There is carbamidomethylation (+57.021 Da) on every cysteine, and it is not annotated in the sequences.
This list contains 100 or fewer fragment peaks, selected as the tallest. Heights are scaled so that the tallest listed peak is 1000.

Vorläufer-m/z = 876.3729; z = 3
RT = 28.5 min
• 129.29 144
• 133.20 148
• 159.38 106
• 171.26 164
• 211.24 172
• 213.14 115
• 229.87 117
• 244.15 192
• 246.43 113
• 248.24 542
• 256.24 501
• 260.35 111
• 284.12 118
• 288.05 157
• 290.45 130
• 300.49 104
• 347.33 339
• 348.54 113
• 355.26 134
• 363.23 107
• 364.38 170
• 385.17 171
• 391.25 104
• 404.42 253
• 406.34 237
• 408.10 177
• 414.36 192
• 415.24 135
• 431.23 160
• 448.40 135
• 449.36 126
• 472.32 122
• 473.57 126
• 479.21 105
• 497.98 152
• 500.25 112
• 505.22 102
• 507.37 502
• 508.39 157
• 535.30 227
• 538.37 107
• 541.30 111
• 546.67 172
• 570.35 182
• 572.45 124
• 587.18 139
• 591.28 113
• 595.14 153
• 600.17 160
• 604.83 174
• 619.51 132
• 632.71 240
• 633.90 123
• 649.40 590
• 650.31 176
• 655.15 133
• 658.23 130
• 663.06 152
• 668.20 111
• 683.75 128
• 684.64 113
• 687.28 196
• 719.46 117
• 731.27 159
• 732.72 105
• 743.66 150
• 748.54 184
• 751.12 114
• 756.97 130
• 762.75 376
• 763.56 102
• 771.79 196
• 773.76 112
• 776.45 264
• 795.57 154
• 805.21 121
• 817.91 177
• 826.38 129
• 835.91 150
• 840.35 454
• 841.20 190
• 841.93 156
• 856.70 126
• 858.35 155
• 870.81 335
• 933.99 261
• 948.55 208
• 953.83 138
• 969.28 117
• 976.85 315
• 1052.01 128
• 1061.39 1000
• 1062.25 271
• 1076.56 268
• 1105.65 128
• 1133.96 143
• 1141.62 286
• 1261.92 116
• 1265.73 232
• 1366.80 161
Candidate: SCVCPTGWQGQTCEVDINECVK (0.99)
PTMs: only the fixed ones
Matched intensity: 37%
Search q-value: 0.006
Protein match: Neurogenic locus notch homolog protein 1 (Notch1, Q01705)
Location: 854-875
Organism: Mus musculus
Matched peaks: 129.29 -> y1-H2O | 159.38 -> W immonium | 246.43 -> y2 | 248.24 -> b2 | 347.33 -> b3 | 406.34 -> y3 | 507.37 -> b4 | 508.39 -> b4 13C | 535.30 -> y4 | 649.40 -> y5 | 650.31 -> y5 13C | 762.75 -> y6 | 763.56 -> y6 13C | 776.45 -> y13^2+ | 840.35 -> y14^2+ | 870.81 -> precursor-H2O^3+ | 948.55 -> b8 | 976.85 -> y8 | 1061.39 -> y18^2+ | 1076.56 -> b9 | 1105.65 -> y9 | 1265.73 -> y10 | 1366.80 -> y11

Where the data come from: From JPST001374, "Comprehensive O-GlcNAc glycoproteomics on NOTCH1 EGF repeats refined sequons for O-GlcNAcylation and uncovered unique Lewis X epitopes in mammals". The sample material stems from Mus musculus. Proteolysis was carried out with trypsin. Fragmentation was carried out by HCD, with Orbitrap Fusion as the instrument. Fragment m/z values are accurate only to about 0.5.